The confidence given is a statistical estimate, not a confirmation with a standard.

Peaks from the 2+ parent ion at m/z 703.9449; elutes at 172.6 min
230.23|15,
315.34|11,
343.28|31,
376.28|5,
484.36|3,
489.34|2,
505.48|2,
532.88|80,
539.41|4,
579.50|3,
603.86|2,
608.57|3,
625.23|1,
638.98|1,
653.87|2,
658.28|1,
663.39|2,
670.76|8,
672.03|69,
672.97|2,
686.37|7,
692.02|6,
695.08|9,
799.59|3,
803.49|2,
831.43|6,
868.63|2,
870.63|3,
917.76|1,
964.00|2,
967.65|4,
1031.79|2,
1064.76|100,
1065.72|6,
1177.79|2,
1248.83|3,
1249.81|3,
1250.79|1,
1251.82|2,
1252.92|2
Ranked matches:
- (+229.16)-IPPALFYK(+229.16) | 0.99
Modified residues: a TMT 6/10/11-plex tag on the N-terminus and a TMT 6/10/11-plex tag on K8 | Chemical formula: C65[13C]8H113N11[15N]2O14 | Monoisotopic mass: 1405.8739 Da | Share of listed intensity explained: 65% | Bonds covered: 7 of 7 | Protein: Protein TASOR (TASOR, Q9UK61) | Stretches of unproven order: none
Labelled peaks: 1064.76 y7, 532.88 y7^2, 343.28 b1, 315.34 a1, 695.08 p-H2O^2, 686.37 y3, 1065.72 y7 13C, 376.28 y1, 539.41 y2, 967.65 y6, 870.63 y5, 608.57 b4, 484.36 y6^2, 799.59 y4, 868.63 b6

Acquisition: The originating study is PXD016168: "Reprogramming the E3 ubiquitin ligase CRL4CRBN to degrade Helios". Origin (species): Homo sapiens. Recorded for this sample: run type: fraction series; strain: Jurkat; material: cells; health: T-cell acute lymphoblastic leukemia cell line; time: 4 hours; tmt channels: vehicle (DMSO) x3, ALV1 1 µM, ALV2 1 µM; fraction: 18. The proteins had been digested by trypsin. The fragmentation method was CID, and the measurements were made on Orbitrap Fusion Lumos. Fragment tolerance: 0.5 m/z.